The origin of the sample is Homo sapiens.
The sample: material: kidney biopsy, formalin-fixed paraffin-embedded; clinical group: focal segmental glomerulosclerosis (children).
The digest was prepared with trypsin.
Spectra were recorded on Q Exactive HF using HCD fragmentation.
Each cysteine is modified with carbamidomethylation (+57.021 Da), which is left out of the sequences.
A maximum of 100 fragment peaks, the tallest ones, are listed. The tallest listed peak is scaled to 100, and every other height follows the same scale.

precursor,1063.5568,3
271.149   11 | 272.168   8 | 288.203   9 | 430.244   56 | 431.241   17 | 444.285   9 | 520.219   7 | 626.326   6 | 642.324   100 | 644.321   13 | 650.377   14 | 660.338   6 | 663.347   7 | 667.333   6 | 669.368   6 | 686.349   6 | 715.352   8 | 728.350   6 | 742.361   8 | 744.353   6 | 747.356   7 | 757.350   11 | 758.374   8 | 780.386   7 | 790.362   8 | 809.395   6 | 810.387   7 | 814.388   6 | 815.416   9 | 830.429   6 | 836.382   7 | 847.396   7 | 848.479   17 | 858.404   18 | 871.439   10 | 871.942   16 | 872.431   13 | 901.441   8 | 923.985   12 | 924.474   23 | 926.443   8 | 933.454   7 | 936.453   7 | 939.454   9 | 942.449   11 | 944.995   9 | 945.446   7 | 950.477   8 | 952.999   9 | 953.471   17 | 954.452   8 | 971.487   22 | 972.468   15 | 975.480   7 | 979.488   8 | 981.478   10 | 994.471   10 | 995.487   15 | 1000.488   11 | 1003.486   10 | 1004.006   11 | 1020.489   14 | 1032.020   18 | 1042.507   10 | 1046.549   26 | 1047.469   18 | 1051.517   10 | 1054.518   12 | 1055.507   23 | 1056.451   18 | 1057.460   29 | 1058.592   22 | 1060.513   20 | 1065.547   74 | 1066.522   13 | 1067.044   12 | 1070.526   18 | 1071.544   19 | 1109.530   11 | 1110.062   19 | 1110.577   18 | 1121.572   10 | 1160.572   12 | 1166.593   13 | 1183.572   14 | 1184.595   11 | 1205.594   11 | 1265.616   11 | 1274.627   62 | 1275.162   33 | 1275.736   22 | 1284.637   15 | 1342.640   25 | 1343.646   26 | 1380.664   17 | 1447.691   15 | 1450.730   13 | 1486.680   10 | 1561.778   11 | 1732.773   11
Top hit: NRPTSISWDGLDSGK(+14.02)LYTLVLTDPDAPSR [low, 40%]
Observed mass: 3187.649 Da
Ions assigned: y6 = 642.324, y4 = 430.244, b12 isotope = 1343.646, b12 = 1342.640, b8-H2O = 924.474, y9 = 971.487, y8 = 858.404, y9-H2O = 953.471, b16^2+ isotope = 871.942, y11-NH3 = 1166.593, y27-H2O^2+ = 1450.730, y17^2+ = 923.985, b2 = 271.149, y7 = 757.350, b14 = 1486.680, b16^2+ = 871.439, b18^2+ = 1003.486, b19-NH3^2+ = 1051.517, b13^2+ = 715.352, y9-NH3 = 954.452, b6 = 669.368